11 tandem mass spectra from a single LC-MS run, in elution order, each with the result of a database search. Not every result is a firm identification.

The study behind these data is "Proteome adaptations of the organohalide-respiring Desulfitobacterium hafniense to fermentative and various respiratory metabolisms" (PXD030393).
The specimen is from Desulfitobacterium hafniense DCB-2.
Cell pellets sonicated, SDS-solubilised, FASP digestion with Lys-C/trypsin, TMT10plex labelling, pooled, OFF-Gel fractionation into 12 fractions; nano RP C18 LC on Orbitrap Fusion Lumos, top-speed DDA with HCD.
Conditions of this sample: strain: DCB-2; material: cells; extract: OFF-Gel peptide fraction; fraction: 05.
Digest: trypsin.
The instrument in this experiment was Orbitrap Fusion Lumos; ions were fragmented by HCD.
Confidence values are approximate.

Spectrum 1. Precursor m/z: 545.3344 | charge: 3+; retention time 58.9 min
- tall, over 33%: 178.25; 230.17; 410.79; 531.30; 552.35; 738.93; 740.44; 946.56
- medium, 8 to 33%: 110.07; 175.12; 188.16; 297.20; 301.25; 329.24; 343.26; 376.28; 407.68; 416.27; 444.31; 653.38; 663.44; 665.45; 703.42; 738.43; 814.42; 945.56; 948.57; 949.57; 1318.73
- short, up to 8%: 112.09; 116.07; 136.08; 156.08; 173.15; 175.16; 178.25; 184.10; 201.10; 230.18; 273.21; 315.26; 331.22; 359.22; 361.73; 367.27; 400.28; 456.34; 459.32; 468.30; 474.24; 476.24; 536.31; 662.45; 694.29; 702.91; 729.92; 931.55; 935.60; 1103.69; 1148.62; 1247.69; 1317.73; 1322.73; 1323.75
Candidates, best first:
#1 (tmt)-VSDPADSK(tmt)K(tmt)	99%
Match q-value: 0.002
Organism: Desulfitobacterium hafniense
Peaks accounted for: 230.17 [intact tag], 301.25 [a1], 329.24 [b1], 367.27 [y2 2+], 376.28 [y1], 410.79 [y3 2+], 416.27 [b2], 468.30 [y4 2+], 531.30 [b3], 552.35 [y6 2+], 653.38 [y8 2+], 814.42 [b6], 935.60 [y4], 1103.69 [y6]

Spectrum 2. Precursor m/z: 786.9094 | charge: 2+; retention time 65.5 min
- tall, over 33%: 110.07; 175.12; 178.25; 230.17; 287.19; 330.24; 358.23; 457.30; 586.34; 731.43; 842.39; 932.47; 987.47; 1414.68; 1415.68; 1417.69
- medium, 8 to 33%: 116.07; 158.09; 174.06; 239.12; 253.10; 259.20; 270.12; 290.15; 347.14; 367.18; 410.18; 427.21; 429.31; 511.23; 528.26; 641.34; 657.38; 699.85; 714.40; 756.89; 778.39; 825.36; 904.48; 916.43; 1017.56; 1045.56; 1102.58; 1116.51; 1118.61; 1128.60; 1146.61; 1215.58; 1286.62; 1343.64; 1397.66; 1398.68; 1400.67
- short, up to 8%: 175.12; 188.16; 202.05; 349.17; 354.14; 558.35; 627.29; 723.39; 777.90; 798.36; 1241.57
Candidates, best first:
#1 (tmt)-GAVEAGW(diox)ITHDR	90%
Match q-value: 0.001
Organism: Desulfitobacterium hafniense
Peaks accounted for: 110.07 [immonium H], 158.09 [y1-NH3], 175.12 [y1], 230.17 [intact tag], 239.12 [internal TH], 253.10 [internal HD], 259.20 [a1], 287.19 [b1], 290.15 [y2], 330.24 [a2], 347.14 [internal AGW(diox)], 354.14 [internal THD], 358.23 [b2], 410.18 [y3-NH3], 427.21 [y3], 429.31 [a3], 457.30 [b3], 511.23 [y4-NH3], 528.26 [y4], 558.35 [a4], 586.34 [b4], 641.34 [y5], 657.38 [b5], 699.85 [b11 2+], 714.40 [b6], 777.90 [precursor-H2O 2+], 778.39 [precursor-NH3 2+], 842.39 [y6-NH3], 904.48 [a7], 916.43 [y7], 932.47 [b7], 987.47 [y8], 1017.56 [a8], 1045.56 [b8], 1116.51 [y9], 1118.61 [a9], 1128.60 [b9-H2O], 1146.61 [b9], 1215.58 [y10], 1286.62 [y11]

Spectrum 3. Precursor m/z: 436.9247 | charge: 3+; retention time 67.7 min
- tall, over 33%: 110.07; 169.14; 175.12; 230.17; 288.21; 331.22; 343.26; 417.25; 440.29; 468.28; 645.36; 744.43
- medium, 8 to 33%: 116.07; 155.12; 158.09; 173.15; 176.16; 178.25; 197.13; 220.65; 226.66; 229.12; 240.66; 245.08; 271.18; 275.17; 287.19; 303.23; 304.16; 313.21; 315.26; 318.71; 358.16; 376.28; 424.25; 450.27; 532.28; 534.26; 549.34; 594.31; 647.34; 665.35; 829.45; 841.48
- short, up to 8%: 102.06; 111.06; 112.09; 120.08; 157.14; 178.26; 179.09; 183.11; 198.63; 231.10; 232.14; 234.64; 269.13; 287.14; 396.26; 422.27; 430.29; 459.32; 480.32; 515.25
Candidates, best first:
#1 (tmt)-THPVLN(deam)ELR	99%
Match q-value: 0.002
Organism: Desulfitobacterium hafniense
Peaks accounted for: 102.06 [immonium E], 110.07 [immonium H], 112.09 [immonium R-NH3], 158.09 [y1-NH3], 169.14 [internal PV-CO], 175.12 [y1], 197.13 [internal PV], 229.12 [internal LN(deam)], 230.17 [intact tag], 234.64 [b2 2+], 245.08 [internal N(deam)E], 271.18 [y2-NH3], 288.21 [y2], 303.23 [a1], 331.22 [b1], 358.16 [internal LN(deam)E], 417.25 [y3], 440.29 [a2], 450.27 [b2-H2O], 468.28 [b2], 515.25 [y4-NH3], 532.28 [y4], 645.36 [y5], 744.43 [y6], 841.48 [y7]

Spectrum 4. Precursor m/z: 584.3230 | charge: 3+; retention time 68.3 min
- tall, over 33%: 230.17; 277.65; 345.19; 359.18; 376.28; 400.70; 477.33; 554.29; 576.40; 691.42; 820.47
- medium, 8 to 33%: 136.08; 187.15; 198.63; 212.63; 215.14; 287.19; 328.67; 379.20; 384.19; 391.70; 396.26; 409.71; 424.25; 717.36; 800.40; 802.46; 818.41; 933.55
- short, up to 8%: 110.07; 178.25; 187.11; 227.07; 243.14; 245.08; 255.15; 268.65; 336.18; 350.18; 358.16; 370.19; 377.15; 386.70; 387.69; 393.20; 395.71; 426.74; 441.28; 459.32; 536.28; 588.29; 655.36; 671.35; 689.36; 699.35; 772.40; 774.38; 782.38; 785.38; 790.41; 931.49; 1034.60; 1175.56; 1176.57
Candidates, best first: unknown

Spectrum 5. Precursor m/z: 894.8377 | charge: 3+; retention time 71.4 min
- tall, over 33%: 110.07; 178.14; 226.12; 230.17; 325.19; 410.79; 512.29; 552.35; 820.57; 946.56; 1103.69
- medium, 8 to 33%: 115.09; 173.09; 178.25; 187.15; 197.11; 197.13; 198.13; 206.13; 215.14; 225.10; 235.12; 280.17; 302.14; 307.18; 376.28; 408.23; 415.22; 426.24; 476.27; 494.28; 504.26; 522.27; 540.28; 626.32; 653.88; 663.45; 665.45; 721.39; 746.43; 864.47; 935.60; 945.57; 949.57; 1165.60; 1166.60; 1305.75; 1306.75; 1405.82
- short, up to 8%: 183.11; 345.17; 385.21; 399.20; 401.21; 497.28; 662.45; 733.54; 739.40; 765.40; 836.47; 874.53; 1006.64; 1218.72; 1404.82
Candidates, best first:
#1 LTTSHPQVTAELVSDPADSK(tmt)K(tmt)	99%
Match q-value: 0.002
Organism: Desulfitobacterium hafniense
Peaks accounted for: 110.07 [immonium H], 187.15 [a2], 197.13 [b2-H2O], 215.14 [b2], 230.17 [intact tag], 302.14 [internal TAE], 325.19 [internal PQV], 376.28 [y1], 385.21 [b4-H2O], 401.21 [internal VTAE], 410.79 [y3 2+], 415.22 [internal TAEL], 426.24 [internal PQVT], 497.28 [internal PQVTA], 512.29 [a5], 522.27 [b5-H2O], 540.28 [b5], 552.35 [y6 2+], 626.32 [internal PQVTAE], 733.54 [y2], 765.40 [b7], 820.57 [y3], 836.47 [a8], 864.47 [b8], 935.60 [y4], 1006.64 [y5], 1103.69 [y6], 1165.60 [b11], 1166.60 [b11 isotope], 1218.72 [y7], 1305.75 [y8], 1306.75 [y8 isotope], 1404.82 [y9], 1405.82 [y9 isotope]

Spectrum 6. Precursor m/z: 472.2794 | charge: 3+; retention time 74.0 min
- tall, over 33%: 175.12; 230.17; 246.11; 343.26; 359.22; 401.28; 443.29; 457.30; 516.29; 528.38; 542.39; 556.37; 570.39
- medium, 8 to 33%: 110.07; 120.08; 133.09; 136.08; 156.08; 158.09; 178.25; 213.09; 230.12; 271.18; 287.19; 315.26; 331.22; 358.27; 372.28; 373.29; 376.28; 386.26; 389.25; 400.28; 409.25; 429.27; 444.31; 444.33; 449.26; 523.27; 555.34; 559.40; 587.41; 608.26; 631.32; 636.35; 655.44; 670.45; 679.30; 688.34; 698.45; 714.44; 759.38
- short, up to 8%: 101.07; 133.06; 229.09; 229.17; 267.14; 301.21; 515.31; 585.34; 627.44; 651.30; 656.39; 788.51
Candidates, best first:
#1 (tmt)-GVGLVAGN(deam)GGNIR as its M+1 isotope	90%
Organism: Desulfitobacterium hafniense
Peaks accounted for: 158.09 [y1-NH3], 175.12 [y1], 229.09 [internal GGN], 230.17 [intact tag], 271.18 [y2-NH3], 287.19 [b1], 358.27 [a2], 386.26 [b2], 443.29 [b3], 516.29 [y5], 528.38 [a4], 556.37 [b4], 627.44 [a5], 631.32 [y6], 655.44 [b5], 688.34 [y7], 759.38 [y8]

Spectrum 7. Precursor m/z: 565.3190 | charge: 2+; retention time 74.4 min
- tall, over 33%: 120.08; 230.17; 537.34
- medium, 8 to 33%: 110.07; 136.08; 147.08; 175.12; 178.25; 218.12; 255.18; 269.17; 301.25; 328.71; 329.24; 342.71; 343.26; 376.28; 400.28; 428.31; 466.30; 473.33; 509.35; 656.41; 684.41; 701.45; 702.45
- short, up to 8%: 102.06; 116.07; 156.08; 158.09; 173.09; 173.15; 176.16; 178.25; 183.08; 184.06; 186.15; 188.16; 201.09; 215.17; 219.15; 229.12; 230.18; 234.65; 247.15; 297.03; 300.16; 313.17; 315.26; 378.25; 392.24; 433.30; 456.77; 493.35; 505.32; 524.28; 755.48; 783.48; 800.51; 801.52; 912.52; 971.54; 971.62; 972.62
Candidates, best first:
#1 (tmt)-IGHFVEAQ	99%
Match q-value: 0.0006
Organism: Desulfitobacterium hafniense
Peaks accounted for: 102.06 [immonium E], 110.07 [immonium H], 120.08 [immonium F], 147.08 [y1], 201.09 [y2-NH3], 218.12 [y2], 219.15 [internal FV-CO], 229.12 [internal VE], 230.17 [intact tag], 247.15 [internal FV], 300.16 [internal VEA], 315.26 [a1], 342.71 [b4 2+], 343.26 [b1], 392.24 [b5 2+], 400.28 [b2], 456.77 [b6 2+], 509.35 [a3], 537.34 [b3], 656.41 [a4], 684.41 [b4], 755.48 [a5], 783.48 [b5], 912.52 [b6]

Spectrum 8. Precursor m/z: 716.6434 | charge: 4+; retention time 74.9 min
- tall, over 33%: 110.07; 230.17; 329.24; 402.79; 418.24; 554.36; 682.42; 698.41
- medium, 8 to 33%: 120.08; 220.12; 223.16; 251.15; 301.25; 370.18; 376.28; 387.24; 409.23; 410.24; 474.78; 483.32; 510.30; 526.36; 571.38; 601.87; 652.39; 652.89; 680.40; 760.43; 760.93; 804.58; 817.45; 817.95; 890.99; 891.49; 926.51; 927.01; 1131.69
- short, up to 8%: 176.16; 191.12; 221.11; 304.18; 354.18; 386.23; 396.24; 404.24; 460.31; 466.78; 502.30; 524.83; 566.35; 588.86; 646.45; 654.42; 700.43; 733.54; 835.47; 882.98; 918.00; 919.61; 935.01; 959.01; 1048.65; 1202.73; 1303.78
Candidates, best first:
#1 (tmt)-VPGAQH(ox)LAFNSETAM(ox)EDAK(tmt)K(tmt)	70%
Peaks accounted for: 110.07 [immonium H], 120.08 [immonium F], 230.17 [intact tag], 301.25 [a1], 329.24 [b1], 354.18 [internal PGAQ], 376.28 [y1], 402.79 [y3 2+], 409.23 [b6-H2O 2+], 418.24 [b6 2+], 460.31 [y4 2+], 474.78 [b7 2+], 483.32 [b3], 510.30 [b8 2+], 524.83 [y5 2+], 526.36 [a4], 554.36 [b4], 654.42 [a5], 682.42 [b5], 733.54 [y2], 804.58 [y3], 817.45 [b6-H2O], 835.47 [b6], 919.61 [y4], 1048.65 [y5], 1131.69 [y6-CH4SO], 1202.73 [y7-CH4SO], 1303.78 [y8-CH4SO]

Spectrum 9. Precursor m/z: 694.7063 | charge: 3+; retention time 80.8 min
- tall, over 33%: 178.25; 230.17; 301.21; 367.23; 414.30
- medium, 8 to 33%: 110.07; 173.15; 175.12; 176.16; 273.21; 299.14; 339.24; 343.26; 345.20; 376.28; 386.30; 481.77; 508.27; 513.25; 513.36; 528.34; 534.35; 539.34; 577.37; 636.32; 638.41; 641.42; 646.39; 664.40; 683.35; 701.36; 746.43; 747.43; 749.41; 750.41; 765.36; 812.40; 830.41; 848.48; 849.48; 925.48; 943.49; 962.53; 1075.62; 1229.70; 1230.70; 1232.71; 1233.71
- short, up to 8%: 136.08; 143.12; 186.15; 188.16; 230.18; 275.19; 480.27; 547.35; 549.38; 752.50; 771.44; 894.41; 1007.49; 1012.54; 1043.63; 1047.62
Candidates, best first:
#1 (tmt)-HPLSPSGGILEGIQM(diox)ER	85%
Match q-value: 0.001
Organism: Desulfitobacterium hafniense
Peaks accounted for: 110.07 [immonium H], 175.12 [y1], 230.17 [intact tag], 299.14 [internal PSGG], 339.24 [a1], 367.23 [b1], 481.77 [b8 2+], 549.38 [a3], 577.37 [b3], 646.39 [b4-H2O], 664.40 [b4], 765.36 [y6], 894.41 [y7], 962.53 [b8], 1007.49 [y8], 1047.62 [a9], 1075.62 [b9]

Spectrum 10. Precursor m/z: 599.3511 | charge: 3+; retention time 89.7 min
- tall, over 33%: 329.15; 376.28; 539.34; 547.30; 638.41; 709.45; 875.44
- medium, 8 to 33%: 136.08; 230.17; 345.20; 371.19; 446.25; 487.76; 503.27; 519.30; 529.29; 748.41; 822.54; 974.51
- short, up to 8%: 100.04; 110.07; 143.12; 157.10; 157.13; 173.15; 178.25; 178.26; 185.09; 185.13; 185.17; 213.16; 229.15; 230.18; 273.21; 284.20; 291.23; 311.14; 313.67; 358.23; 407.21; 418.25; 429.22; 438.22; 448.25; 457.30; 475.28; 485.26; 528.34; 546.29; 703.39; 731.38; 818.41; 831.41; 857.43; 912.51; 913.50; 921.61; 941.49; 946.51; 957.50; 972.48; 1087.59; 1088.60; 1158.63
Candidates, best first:
#1 (tmt)-DTTP(ox)SQVLAVYK(tmt)	35%
Peaks accounted for: 136.08 [immonium Y], 157.13 [internal LA-CO], 185.13 [internal LA], 185.17 [internal VL-CO], 213.16 [internal VL], 230.17 [intact tag], 284.20 [internal VLA], 311.14 [internal P(ox)SQ-H2O], 329.15 [internal P(ox)SQ], 345.20 [b1], 376.28 [y1], 418.25 [a2], 446.25 [b2], 519.30 [a3], 529.29 [b3-H2O], 539.34 [y2], 547.30 [b3], 638.41 [y3], 709.45 [y4], 822.54 [y5], 857.43 [b6-H2O], 875.44 [b6], 921.61 [y6], 946.51 [a7], 974.51 [b7], 1087.59 [b8], 1088.60 [b8 isotope], 1158.63 [b9]

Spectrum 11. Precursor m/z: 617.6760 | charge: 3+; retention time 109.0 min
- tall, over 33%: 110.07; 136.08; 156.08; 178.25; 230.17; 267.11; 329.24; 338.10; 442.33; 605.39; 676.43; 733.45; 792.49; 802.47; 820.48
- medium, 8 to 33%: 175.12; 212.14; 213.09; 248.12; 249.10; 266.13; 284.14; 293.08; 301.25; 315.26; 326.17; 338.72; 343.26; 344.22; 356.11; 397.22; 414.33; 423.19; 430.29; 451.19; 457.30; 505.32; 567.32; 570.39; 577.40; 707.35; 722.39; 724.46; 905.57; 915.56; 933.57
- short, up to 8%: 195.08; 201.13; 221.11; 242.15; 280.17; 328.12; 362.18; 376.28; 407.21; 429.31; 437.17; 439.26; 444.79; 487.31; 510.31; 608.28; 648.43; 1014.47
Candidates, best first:
#1 (tmt)-NLLPGLGSYVQW(kyn)DR	40%
Peaks accounted for: 136.08 [immonium Y], 175.12 [y1], 230.17 [intact tag], 344.22 [b1], 429.31 [a2], 457.30 [b2], 570.39 [b3], 608.28 [y4], 707.35 [y5], 724.46 [b5], 1014.47 [y8]